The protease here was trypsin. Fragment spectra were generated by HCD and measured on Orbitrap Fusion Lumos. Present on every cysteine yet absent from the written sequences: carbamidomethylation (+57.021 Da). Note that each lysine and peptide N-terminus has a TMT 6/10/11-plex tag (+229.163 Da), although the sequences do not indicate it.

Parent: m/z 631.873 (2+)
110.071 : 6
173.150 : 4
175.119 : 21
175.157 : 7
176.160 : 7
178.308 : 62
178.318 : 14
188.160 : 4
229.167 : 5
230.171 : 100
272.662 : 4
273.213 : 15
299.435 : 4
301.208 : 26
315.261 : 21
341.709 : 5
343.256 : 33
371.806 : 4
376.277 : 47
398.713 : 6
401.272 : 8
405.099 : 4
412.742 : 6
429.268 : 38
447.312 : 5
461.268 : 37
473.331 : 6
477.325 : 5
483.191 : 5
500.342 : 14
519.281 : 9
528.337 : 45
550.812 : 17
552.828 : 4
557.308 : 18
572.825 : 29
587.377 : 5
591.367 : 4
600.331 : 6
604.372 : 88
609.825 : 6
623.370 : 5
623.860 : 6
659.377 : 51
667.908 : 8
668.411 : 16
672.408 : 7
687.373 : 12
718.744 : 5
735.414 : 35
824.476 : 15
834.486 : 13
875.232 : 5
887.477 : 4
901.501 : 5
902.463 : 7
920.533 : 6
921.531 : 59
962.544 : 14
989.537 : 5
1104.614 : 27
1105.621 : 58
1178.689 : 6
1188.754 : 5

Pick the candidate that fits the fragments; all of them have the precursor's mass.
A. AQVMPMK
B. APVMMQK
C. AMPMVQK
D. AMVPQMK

A = AQVMPMK.

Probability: 99%
Identified fragments:
whole tag 230.171
a1 273.213
b1 301.208
y1 376.277
a2 401.272
b2 429.268
a3 500.342
b3 528.337
y3 604.372
b4 659.377
y4 735.414
y5 834.486
b6 887.477
y6 962.544